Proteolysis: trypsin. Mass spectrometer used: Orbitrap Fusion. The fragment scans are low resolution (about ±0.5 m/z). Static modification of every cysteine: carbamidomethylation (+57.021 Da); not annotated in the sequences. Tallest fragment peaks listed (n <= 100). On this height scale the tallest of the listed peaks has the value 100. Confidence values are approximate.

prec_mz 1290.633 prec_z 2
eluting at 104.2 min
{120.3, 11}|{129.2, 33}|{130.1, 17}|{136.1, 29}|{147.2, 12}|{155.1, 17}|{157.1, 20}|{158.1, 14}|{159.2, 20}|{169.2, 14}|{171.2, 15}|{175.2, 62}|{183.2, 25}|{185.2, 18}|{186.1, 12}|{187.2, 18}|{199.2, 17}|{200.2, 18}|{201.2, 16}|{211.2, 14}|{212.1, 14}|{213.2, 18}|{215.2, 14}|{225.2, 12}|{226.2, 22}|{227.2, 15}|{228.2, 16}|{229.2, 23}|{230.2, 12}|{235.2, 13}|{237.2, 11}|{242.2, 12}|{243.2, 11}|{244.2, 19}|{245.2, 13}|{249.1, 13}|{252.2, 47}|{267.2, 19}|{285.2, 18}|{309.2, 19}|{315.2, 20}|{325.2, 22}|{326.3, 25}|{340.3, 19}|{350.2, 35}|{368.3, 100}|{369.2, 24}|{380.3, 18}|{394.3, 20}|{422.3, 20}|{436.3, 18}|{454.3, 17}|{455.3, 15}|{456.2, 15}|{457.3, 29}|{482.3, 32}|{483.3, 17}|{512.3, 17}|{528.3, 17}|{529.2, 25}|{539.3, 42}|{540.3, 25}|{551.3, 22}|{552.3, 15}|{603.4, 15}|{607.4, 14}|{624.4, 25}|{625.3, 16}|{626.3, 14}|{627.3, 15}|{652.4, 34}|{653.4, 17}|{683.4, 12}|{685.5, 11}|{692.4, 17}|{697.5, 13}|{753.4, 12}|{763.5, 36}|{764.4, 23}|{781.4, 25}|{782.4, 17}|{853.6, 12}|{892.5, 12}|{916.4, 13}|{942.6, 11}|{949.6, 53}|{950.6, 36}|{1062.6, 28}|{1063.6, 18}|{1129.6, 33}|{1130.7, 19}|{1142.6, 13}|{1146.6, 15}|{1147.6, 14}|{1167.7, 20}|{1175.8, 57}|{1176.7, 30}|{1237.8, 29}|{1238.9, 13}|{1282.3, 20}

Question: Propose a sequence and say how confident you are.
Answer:
#1 MVHNGIEYSDMQLIGEAYQLLR (confidence 99%)

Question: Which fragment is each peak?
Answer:
ion	m/z
immonium Y	136.1
y1-H2O	157.1
y1	175.2
b2-H2O	213.2
a3	340.3
b3-H2O	350.2
b3	368.3
b3 isotope	369.2
a4	454.3
b4	482.3
b5	539.3
a6	624.4
b6	652.4
b6 isotope	653.4
y5	692.4
a7	753.4
y6	763.5
b7	781.4
y7	892.5
a8	916.4
y8	949.6
y8 isotope	950.6
y9	1062.6
y9 isotope	1063.6
b10-NH3	1129.6
b10-NH3 isotope	1130.7
b10	1146.6
y10 or y20++	1175.8